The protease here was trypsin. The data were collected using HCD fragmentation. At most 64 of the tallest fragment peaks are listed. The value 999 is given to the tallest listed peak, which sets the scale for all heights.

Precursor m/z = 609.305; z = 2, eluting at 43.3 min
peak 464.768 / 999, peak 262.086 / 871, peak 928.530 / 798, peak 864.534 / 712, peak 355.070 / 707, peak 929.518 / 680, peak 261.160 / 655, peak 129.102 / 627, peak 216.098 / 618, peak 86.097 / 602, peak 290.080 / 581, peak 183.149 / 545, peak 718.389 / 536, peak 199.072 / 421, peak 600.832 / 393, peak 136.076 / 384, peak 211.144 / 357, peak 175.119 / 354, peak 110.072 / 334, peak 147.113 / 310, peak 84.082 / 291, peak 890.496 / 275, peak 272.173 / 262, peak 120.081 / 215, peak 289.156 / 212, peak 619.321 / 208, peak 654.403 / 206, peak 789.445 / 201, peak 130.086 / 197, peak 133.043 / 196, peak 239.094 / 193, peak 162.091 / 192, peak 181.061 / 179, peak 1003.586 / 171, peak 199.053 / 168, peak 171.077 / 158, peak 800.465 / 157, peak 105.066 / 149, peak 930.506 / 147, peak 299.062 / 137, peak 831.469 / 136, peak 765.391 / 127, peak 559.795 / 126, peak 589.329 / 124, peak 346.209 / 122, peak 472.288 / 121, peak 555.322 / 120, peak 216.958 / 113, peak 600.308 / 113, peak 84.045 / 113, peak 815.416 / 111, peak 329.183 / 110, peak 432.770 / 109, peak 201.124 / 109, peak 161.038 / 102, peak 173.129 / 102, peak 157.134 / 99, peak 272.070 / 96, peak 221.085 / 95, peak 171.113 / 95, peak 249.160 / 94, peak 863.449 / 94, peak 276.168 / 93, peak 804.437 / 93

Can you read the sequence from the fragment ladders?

The precursor ion (m/z 609.305, charge 2+) has a neutral mass of 1216.595 Da.

From a start of water plus a proton (19.018), the y ions read from the C-terminal end:
y1 175.119: +156.101 = R
y2 272.173: +97.054 = P
y4 472.288: +200.115 = possibly L/I + S, or T + V (order not shown)
y5 619.321: +147.033 = M(+15.99)
y6 718.389: +99.068 = V
y7 831.469: +113.080 = L/I
y8 928.530: +97.061 = P
Last y ion to whole peptide (MH+): 289.07 = possibly C(+57.02) + E (order not shown)

Putting the steps together: [289.07 Da]PLVM[Oxidation][200.115 Da]PR. This is not a full sequence. I and L are not distinguished.

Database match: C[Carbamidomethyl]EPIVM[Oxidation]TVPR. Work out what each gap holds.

C[Carbamidomethyl]E accounts for the 289.07 gap (calc. 289.073).
TV accounts for the 200.115 gap (calc. 200.116).
The whole peptide comes to 1216.594 Da, against 1216.595 measured.

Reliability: 0.99
Annotation: 84.045 is imm(E-H2O); 86.097 is imm(L/I); 133.043 is a(1); 175.119 is y(1); 262.086 is a(2); 272.070 is b(2)-H2O; 272.173 is y(2); 290.080 is b(2); 432.770 is y(8)-CH4SO^2+; 464.768 is y(8)^2+; 472.288 is y(4); 555.322 is y(5)-CH4SO; 600.308 is p-H2O^2+; 619.321 is y(5); 718.389 is y(6); 831.469 is y(7); 864.534 is y(8)-CH4SO; 928.530 is y(8)